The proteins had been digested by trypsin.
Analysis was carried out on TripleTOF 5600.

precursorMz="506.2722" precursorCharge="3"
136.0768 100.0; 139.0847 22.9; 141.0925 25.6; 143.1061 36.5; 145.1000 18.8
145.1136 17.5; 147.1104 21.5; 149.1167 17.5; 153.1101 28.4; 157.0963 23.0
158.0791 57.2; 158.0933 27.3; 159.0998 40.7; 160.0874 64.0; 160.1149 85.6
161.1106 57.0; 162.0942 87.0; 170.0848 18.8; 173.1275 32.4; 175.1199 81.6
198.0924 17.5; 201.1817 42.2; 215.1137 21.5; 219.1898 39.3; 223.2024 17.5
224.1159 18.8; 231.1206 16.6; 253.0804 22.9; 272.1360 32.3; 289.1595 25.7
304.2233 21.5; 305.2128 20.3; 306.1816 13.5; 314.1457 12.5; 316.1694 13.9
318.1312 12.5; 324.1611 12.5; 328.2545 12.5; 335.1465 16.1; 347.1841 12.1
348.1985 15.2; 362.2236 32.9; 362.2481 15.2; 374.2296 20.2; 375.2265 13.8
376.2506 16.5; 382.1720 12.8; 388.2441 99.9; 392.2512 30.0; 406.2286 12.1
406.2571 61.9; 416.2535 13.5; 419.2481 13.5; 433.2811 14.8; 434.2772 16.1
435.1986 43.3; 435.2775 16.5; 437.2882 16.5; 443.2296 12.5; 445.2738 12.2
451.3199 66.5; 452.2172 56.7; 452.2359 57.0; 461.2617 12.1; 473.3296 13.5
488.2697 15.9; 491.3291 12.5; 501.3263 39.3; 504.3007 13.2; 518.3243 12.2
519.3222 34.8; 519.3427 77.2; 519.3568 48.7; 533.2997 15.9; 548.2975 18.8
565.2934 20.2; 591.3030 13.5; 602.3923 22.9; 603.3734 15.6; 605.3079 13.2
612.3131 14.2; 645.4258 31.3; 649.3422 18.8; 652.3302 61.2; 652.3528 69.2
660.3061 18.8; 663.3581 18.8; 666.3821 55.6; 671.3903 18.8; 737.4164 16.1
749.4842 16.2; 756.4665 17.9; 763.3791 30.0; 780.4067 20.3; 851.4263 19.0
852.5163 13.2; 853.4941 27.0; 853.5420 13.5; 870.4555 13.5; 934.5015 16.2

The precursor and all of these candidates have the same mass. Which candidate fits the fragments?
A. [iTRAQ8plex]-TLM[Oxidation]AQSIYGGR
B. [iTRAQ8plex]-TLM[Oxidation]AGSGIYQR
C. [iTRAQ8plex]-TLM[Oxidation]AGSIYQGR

A, which is [iTRAQ8plex]-TLM[Oxidation]AQSIYGGR. Matching the b and y ions to the spectrum gives 10 for A, 7 for B and 7 for C.

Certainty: almost certain, 99%
Peak labels: 136.0768 is imm. Y | 175.1199 is y1 | 519.3427 is b2 | 406.2571 is b1 | 652.3302 is y6 | 452.2172 is y4 | 666.3821 is b3 | 435.1986 is y4-NH3 | 501.3263 is b2-H2O | 272.1360 is y3-NH3 | 763.3791 is y7-NH3 | 158.0933 is y1-NH3 | 289.1595 is y3 | 215.1137 is y2-NH3 | 305.2128 is cleaved tag | 780.4067 is y7 | 851.4263 is y8 | 934.5015 is b6-H2O | 737.4164 is b4